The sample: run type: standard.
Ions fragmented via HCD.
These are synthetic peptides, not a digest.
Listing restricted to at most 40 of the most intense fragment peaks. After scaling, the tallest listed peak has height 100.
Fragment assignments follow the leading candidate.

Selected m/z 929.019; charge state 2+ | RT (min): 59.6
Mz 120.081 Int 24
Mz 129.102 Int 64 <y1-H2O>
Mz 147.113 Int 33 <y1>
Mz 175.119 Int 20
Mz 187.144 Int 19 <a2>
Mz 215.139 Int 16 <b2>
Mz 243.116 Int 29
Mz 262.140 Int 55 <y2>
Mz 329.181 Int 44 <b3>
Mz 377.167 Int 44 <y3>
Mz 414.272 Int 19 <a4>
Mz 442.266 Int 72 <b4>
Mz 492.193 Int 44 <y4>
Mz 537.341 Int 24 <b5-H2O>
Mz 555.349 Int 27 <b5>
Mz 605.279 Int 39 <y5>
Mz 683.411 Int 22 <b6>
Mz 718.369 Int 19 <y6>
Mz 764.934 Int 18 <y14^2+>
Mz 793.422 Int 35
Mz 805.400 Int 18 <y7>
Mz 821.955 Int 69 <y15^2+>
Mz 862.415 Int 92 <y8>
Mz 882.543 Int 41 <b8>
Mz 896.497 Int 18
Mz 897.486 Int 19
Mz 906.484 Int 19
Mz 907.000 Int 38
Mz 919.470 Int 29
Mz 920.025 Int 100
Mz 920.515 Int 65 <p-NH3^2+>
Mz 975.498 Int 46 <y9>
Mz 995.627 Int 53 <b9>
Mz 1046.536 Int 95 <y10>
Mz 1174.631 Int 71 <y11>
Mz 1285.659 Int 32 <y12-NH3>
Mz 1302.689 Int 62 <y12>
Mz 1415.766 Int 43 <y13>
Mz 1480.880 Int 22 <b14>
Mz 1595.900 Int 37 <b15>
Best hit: TLNLLQKALGSILDDDK (0.99)
Modified residues: none
Elemental formula: C81H141N21O28
Calculated mass: 1856.0255 Da
Intensity explained: 80%
Bonds covered: 15 of 16
Residues the ladder does not order: T1-L2